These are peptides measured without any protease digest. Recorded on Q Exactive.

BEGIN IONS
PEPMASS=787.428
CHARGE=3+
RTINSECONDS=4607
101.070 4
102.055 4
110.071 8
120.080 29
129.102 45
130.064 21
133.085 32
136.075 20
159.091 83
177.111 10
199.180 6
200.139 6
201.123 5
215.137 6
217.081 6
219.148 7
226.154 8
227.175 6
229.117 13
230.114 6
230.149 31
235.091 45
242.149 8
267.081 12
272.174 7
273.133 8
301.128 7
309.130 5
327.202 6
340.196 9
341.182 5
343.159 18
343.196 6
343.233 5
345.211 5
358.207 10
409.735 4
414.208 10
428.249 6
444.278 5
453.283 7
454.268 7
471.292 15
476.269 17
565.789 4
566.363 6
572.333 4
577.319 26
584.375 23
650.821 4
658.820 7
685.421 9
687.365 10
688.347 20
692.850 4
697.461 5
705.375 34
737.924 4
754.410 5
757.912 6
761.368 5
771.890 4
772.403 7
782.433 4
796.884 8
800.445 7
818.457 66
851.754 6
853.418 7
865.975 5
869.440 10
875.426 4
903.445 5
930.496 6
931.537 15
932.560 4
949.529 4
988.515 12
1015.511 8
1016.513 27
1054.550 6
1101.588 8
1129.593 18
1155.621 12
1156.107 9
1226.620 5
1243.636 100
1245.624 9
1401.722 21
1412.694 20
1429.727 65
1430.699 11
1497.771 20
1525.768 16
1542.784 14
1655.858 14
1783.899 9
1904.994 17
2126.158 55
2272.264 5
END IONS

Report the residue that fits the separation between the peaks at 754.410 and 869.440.
The separation is 115.030, consistent with aspartate (D) at residue mass 115.027.

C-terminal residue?
Aspartate, written D.

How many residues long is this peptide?
Number of residues: 20.

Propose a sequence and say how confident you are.
LDNLAARDFINWLIQTKITD
Certainty: near certain, 99%
Also possible: none

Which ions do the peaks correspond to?
235.091 (y2) | 476.269 (y4) | 577.319 (y5) | 705.375 (y6) | 818.457 (y7) | 409.735 (y7++) | 931.537 (y8) | 1904.994 (y16) | 229.117 (b2) | 343.159 (b3) | 754.410 (b7) | 869.440 (b8) | 1016.513 (b9) | 1129.593 (b10) | 1243.636 (b11) | 1429.727 (b12) | 1542.784 (b13) | 771.890 (b13++) | 1655.858 (b14) | 2126.158 (b18) | 217.081 (y2-H2O) | 687.365 (y6-H2O) | 688.347 (y6-NH3) | 800.445 (y7-H2O) | 1226.620 (b11-NH3) | 1412.694 (b12-NH3) | 1525.768 (b13-NH3) | 201.123 (a2) | 988.515 (a9) | 1401.722 (a12) | 199.180 (internal LI-CO) | 215.137 (internal IT) | 227.175 (internal LI) | 230.114 (internal QT) | 230.149 (internal TK) | 242.149 (internal IQ) | 273.133 (internal NW-CO) | 301.128 (internal NW) | 340.196 (internal QTK-H2O) | 343.196 (internal IQT) | 343.233 (internal TKI) | 358.207 (internal QTK) | 414.208 (internal INW) | 444.278 (internal TKIT) | 471.292 (internal IQTK) | 101.070 (imm(Q)) | 120.080 (imm(F)) | 159.091 (imm(W))